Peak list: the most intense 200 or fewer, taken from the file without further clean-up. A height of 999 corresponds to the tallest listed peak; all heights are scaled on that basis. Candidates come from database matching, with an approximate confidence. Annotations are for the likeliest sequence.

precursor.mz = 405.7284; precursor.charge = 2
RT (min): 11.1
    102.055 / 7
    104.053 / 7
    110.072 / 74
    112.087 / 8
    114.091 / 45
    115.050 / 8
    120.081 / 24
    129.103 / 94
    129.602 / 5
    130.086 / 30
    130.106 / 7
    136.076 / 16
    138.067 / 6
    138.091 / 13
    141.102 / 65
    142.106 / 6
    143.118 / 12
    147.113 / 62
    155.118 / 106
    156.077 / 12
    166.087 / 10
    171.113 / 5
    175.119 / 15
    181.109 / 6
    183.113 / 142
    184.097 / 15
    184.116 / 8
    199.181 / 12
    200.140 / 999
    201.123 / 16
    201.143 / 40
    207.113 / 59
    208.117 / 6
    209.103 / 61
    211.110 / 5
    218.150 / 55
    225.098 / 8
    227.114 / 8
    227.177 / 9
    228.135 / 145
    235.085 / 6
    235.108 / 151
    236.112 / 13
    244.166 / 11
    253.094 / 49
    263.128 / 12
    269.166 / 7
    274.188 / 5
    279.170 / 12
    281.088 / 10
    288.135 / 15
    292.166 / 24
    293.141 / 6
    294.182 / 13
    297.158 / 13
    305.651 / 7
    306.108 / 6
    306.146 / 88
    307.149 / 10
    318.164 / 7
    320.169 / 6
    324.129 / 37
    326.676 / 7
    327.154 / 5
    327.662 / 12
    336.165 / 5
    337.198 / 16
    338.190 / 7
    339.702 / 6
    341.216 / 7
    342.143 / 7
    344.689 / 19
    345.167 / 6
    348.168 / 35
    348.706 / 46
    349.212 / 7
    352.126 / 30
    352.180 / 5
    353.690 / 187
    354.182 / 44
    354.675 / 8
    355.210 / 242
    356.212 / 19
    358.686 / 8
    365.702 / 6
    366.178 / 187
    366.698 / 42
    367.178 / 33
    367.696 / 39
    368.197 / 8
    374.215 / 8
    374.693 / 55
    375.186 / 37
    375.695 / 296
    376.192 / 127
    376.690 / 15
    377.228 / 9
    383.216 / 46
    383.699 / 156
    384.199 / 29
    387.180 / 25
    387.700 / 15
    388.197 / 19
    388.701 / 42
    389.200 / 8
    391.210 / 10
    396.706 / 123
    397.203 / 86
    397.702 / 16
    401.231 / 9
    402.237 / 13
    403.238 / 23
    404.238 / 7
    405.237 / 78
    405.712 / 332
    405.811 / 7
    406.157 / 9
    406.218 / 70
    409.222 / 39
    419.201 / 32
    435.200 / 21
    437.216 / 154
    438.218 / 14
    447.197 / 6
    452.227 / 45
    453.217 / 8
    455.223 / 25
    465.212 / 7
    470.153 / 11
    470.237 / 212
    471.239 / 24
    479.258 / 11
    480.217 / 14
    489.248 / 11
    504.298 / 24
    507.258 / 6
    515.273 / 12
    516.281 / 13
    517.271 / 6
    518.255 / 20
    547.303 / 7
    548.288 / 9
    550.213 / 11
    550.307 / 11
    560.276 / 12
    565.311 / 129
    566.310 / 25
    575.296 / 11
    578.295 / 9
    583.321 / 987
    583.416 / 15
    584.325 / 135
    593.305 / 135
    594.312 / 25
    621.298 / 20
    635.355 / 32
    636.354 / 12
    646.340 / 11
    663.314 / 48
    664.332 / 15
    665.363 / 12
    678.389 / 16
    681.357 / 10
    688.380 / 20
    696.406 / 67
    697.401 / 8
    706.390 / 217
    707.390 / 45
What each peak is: 147.11 is y1; 218.15 is y2; 355.21 is y3; 470.24 is y4; 583.32 is y5; 292.17 is y5(2+); 696.41 is y6; 348.71 is y6(2+); 228.14 is b2; 341.22 is b3; 593.31 is b5; 297.16 is b5(2+); 129.10 is y1-H2O; 130.09 is y1-NH3; 201.12 is y2-NH3; 337.20 is y3-H2O; 452.23 is y4-H2O; 565.31 is y5-H2O; 678.39 is y6-H2O; 339.70 is y6-H2O(2+); 211.11 is b2-NH3; 575.30 is b5-H2O; 200.14 is a2; 181.11 is int HA-CO; 199.18 is int IL-CO; 209.10 is int HA; 225.10 is int DH-CO; 227.18 is int IL; 253.09 is int DH; 324.13 is int DHA; 366.18 is int LDH; 437.22 is int LDHA; 110.07 is imm. H; 130.11 is y1-H2O+i; 201.14 is a2+i; 356.21 is y3+i; 438.22 is int LDHA+i; 471.24 is y4+i; 566.31 is y5-H2O+i; 584.33 is y5+i; 594.31 is b5+i
Proposed sequence: NILDHAK, near certain
Mods: none
Chemical formula: C35H59N11O11
Mass error: +3.3 ppm
Intensity explained: 52%
Backbone bonds with an ion: 6 of 6
Species: Methanococcus maripaludis
Stretches of unproven order: none

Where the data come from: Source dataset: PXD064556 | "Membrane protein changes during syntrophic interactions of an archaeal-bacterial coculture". The study covers Nitratidesulfovibrio vulgaris str. Hildenborough and Methanococcus maripaludis S2. Conditions of this sample: treatment: monoculture; material: whole cells; medium: CCMA medium, anaerobic, 37 °C; time: stationary phase. Digestion of the proteins employed trypsin. Spectra from Orbitrap Exploris 480, fragmentation method HCD.